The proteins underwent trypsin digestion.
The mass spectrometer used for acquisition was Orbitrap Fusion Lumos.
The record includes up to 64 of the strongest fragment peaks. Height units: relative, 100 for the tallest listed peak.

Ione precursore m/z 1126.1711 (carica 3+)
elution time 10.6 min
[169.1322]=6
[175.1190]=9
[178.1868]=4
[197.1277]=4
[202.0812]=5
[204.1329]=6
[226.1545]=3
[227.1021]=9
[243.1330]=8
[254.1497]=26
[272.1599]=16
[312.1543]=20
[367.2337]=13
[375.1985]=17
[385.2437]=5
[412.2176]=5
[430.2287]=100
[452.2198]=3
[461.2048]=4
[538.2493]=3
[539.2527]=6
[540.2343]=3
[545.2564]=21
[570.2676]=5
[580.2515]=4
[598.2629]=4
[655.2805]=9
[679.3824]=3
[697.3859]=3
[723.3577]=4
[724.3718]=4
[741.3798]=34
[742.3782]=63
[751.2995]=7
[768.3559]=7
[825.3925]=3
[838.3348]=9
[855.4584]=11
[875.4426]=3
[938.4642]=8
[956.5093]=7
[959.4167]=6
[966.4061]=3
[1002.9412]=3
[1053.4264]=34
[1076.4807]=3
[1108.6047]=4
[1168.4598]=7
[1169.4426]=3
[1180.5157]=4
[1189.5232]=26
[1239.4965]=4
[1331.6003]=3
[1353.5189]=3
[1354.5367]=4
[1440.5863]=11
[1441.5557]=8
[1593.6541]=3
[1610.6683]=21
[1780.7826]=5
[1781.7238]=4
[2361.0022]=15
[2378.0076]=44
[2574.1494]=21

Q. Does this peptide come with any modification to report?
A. Yes, report carbamidomethylation on C28.

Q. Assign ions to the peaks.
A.
169.1322  int(PV-CO)
175.1190  y1
197.1277  int(PV)
202.0812  int(NS)
227.1021  int(PE)
243.1330  int(LE)
254.1497  b3-H2O
272.1599  b3
375.1985  y3
461.2048  int(PEFS)
598.2629  int(PEFSH)
655.2805  int(PEFSHG)
751.2995  y6
838.3348  y7
959.4167  y18(2+)
966.4061  y8
1002.9412  y19(2+)
1053.4264  y9
1076.4807  y20(2+)
1168.4598  y10
1180.5157  y22-H2O(2+)
1189.5232  y22(2+)
1239.4965  y11
1353.5189  y12
1440.5863  y13
1593.6541  y15-NH3
1610.6683  y15
1780.7826  y17
2361.0022  y22-NH3
2378.0076  y22
2574.1494  y24

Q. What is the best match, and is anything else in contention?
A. GTLENSNSPVPEFSHGIGISNADSQSTC(cam)DAER
Estimated probability: 0.99

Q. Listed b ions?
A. b3.